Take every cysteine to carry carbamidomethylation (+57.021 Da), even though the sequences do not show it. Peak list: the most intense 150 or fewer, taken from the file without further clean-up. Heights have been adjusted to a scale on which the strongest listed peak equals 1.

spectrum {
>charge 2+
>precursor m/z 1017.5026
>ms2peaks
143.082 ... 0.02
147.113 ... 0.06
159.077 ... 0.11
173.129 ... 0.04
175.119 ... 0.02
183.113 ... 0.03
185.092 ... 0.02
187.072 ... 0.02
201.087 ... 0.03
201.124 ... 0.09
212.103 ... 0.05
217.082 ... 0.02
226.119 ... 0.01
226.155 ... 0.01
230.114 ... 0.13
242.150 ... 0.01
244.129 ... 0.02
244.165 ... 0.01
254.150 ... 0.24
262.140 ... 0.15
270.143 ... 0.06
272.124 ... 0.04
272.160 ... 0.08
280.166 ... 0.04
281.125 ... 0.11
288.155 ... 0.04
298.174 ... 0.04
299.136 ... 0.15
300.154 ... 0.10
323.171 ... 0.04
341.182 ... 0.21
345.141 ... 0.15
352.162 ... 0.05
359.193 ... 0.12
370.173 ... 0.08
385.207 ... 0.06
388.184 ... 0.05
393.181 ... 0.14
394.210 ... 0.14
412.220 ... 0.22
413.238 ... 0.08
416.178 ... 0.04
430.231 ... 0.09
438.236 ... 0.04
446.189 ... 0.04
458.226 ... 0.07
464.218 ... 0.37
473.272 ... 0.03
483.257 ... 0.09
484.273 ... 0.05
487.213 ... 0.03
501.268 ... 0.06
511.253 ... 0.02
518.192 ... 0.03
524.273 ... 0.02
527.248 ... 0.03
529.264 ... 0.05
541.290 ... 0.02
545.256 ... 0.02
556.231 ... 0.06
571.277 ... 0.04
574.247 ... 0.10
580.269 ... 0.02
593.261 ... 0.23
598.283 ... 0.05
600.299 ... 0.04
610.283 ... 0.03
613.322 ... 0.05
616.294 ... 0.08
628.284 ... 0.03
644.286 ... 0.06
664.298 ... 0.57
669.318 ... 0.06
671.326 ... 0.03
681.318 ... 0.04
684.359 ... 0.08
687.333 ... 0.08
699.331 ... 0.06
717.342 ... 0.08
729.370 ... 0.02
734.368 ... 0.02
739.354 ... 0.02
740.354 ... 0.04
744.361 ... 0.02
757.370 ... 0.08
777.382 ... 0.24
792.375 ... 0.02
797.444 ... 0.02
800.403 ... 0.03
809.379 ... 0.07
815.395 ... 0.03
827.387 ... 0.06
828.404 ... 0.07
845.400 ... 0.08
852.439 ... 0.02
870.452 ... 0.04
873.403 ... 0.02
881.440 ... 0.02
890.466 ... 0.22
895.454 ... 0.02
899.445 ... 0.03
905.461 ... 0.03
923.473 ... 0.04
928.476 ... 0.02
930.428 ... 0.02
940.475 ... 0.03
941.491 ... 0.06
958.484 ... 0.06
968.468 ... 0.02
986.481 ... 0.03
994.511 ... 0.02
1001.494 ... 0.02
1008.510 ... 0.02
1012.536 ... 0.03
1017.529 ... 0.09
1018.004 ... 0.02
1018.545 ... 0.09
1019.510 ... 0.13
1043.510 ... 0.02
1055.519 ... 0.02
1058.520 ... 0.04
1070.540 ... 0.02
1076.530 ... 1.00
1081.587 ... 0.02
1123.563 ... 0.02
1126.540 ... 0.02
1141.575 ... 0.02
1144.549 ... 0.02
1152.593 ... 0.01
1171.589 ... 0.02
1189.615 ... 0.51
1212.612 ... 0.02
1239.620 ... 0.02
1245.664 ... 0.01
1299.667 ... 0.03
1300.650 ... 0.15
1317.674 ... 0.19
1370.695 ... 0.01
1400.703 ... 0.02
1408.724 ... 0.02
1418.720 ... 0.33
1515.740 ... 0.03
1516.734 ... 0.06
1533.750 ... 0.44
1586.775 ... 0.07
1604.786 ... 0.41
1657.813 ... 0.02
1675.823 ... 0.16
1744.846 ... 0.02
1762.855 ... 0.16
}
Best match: ASISAADTQIGELIAEAMDK (confidence 0.99)
Chemical formula: C85H144N22O33S
Theoretical neutral mass: 2032.9987 Da
Precursor mass error: -4.0 ppm
Intensity explained: 73%
Bonds covered: 18 of 19
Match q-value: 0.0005
Source protein: Chaperonin GroEL (groL1, A0ABY3Z162)
Location: 147-166
Taxon: Streptomyces rimosus
Observed mass: 2032.991 Da
Termini: one end was not made by the enzyme
Residues whose order the peaks leave open: A1-S2
Fragment ions:
  147.113 y1
  262.140 y2
  393.181 y3
  464.218 y4
  593.261 y5
  664.298 y6
  777.382 y7
  890.466 y8
  1019.510 y9
  1076.530 y10
  1189.615 y11
  1317.674 y12
  1418.720 y13
  1533.750 y14
  1604.786 y15
  1675.823 y16
  1762.855 y17
  159.077 b2
  272.160 b3
  359.193 b4
  430.231 b5
  501.268 b6
  616.294 b7
  717.342 b8
  845.400 b9
  958.484 b10
  1144.549 b12
  244.129 y2-H2O
  1001.494 y9-H2O
  1058.520 y10-H2O
  1299.667 y12-H2O
  1300.650 y12-NH3
  1400.703 y13-H2O
  1515.740 y14-H2O
  1516.734 y14-NH3
  1586.775 y15-H2O
  1657.813 y16-H2O
  1744.846 y17-H2O
  254.150 b3-H2O
  341.182 b4-H2O
  412.220 b5-H2O
  483.257 b6-H2O
  598.283 b7-H2O
  699.331 b8-H2O
  827.387 b9-H2O
  940.475 b10-H2O
  1126.540 b12-H2O
  1239.620 b13-H2O
  244.165 a3
  473.272 a6
  1008.510 p-H2O^2+
  143.082 int. AA
  173.129 int. SI-CO
  183.113 int. SI-H2O
  187.072 int. AD
  201.087 int. AE
  201.124 int. SI
  212.103 int. TQ-H2O
  217.082 int. DT
  230.114 int. TQ
  242.150 int. QI
  270.143 int. SIS-H2O
  272.124 int. AEA
  288.155 int. SIS
  300.154 int. IGE
  345.141 int. DTQ
  385.207 int. IAEA
  413.238 int. IGEL
  416.178 int. ADTQ
  458.226 int. DTQI

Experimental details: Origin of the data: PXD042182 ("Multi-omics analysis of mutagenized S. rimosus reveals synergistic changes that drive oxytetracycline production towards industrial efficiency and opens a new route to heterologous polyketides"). The biological source of the sample is Streptomyces rimosus subsp. rimosus. The sample: material: cells. Proteins were digested with trypsin. Source instrument: Q Exactive HF. The peak lists were processed by MaxQuant, which moves fragments of known charge to their 1+ m/z.